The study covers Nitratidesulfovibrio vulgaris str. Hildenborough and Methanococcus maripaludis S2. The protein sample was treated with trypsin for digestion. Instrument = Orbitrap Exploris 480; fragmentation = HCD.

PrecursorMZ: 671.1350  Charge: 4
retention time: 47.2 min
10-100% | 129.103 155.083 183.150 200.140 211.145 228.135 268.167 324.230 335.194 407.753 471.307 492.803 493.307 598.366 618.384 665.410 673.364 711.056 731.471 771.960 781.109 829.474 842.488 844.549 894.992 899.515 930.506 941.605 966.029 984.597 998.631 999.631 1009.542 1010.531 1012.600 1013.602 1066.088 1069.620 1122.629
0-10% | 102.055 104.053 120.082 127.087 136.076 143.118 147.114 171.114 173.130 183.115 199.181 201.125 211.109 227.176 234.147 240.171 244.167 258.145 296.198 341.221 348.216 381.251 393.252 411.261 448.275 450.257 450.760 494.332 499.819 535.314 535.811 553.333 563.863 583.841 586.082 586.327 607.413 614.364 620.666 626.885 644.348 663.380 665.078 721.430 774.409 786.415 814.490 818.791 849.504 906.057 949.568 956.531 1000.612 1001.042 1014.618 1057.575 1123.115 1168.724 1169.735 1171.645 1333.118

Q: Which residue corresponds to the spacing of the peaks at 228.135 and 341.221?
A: The residue matching the gap of 113.086 is leucine or isoleucine (L/I), residue mass 113.084.

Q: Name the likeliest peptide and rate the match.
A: LNIPIISAAMDTVSEKDLAIALARR
Confidence: near certain, 99%
Close rivals: none

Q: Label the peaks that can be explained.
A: {"998.631": "y9", "499.819": "y9²⁺", "563.863": "y10²⁺", "448.275": "y12³⁺", "721.430": "y13²⁺", "771.960": "y14²⁺", "829.474": "y15²⁺", "894.992": "y16²⁺", "930.506": "y17²⁺", "620.666": "y17³⁺", "966.029": "y18²⁺", "644.348": "y18³⁺", "1009.542": "y19²⁺", "673.364": "y19³⁺", "1066.088": "y20²⁺", "711.056": "y20³⁺", "1122.629": "y21²⁺", "781.109": "y22³⁺", "586.082": "y22⁴⁺", "818.791": "y23³⁺", "228.135": "b2", "341.221": "b3", "956.531": "b18²⁺", "663.380": "y12-NH3²⁺", "1001.042": "y19-NH3²⁺", "1057.575": "y20-NH3²⁺", "211.109": "b2-NH3", "200.140": "a2", "324.230": "int. IPI", "411.261": "int. PIIS", "553.333": "int. PIISAA", "102.055": "immonium E", "104.053": "immonium M", "999.631": "y9+i"}
Likely co-fragmented peptide: LSLRQPFGIGPIIGLITSK/3 at m/z 670.74, with y1 147.114, b2 201.125, y2 234.147, y3 335.194, b5 598.366, y6 618.384, y7 731.471, b7 842.488, y8 844.549, b8 899.515, y9 941.605, b9 1012.600, b10 1069.620